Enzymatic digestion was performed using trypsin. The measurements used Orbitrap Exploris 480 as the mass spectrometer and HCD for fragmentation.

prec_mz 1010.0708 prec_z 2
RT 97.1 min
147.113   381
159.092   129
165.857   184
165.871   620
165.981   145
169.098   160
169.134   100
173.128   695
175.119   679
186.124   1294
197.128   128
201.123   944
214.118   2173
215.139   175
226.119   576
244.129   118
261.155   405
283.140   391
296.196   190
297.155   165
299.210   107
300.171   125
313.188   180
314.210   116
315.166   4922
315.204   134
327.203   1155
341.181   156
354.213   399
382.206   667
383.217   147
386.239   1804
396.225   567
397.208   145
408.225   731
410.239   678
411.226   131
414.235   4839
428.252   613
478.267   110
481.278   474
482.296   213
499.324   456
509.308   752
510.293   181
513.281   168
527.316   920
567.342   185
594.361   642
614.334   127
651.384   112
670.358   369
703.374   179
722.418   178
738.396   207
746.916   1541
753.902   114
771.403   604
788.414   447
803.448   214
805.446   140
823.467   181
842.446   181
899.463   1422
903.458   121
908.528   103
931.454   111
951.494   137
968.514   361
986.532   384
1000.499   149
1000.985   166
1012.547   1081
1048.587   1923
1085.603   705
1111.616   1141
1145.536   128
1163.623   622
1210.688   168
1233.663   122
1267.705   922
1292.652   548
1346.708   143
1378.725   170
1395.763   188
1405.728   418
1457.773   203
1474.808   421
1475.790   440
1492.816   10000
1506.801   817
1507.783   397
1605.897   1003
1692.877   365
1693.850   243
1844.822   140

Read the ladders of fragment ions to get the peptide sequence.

The precursor m/z of 1010.0708 at charge 2+ translates to a neutral mass of 2018.127 Da.

y series, C-terminal residue first, counted from water plus a proton (19.018):
y1 147.113: +128.095 = K
y2 261.155: +114.042 = N
y3 408.225: +147.070 = F
y5 670.358: +262.133 = possibly V + Y (order not shown)
y6 771.403: +101.045 = T
y7 842.446: +71.043 = A
y8 899.463: +57.017 = G
y9 1012.547: +113.084 = L/I
y10 1111.616: +99.069 = V
y11 1210.688: +99.072 = V
y12 1267.705: +57.017 = G
y13 1395.763: +128.058 = Q
y14 1492.816: +97.053 = P
y15 1605.897: +113.081 = L/I
Between the last y ion and the whole peptide (MH+): 413.24 = a gap that this step does not resolve

Starting from a proton (1.007), the b series reads from the N-terminus:
b2 201.123: +200.116 = possibly L/I + S, or T + V (order not shown)
b3 315.166: +114.043 = N
b4 414.235: +99.069 = V
b5 527.316: +113.081 = L/I
b ion 908.528: +381.212 = a gap that this step does not resolve

That gives {200.116}NVLPQGVVLGAT{262.133}FNK; these steps do not settle the rest. Any L could be I.

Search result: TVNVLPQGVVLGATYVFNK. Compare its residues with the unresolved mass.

TV weighs 200.116, for the gap of 200.116.
YV weighs 262.132, for the gap of 262.133.
The peptide's calculated mass is 2018.120 Da.

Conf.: high
Labelled peaks: 147.11 [y1], 173.13 [a2], 186.12 [internal VN-28], 201.12 [b2], 214.12 [internal VN], 226.12 [internal PQ], 244.13 [y2-17], 261.16 [y2], 283.14 [internal PQG], 297.16 [b3-18], 313.19 [internal VNV], 315.17 [b3], 327.20 [internal NVL], 382.21 [internal PQGV], 386.24 [a4], 396.23 [b4-18], 397.21 [b4-17], 408.23 [y3], 414.24 [b4], 481.28 [internal PQGVV], 499.32 [a5], 509.31 [b5-18], 510.29 [b5-17], 527.32 [b5], 594.36 [internal PQGVVL], 670.36 [y5], 738.40 [y14-17^2+], 746.92 [y14^2+], 771.40 [y6], 803.45 [y15^2+], 842.45 [y7], 899.46 [y8], 908.53 [b9], 1012.55 [y9], 1111.62 [y10], 1210.69 [y11], 1267.71 [y12], 1378.73 [y13-17], 1395.76 [y13], 1474.81 [y14-18], 1475.79 [y14-17], 1492.82 [y14], 1605.90 [y15]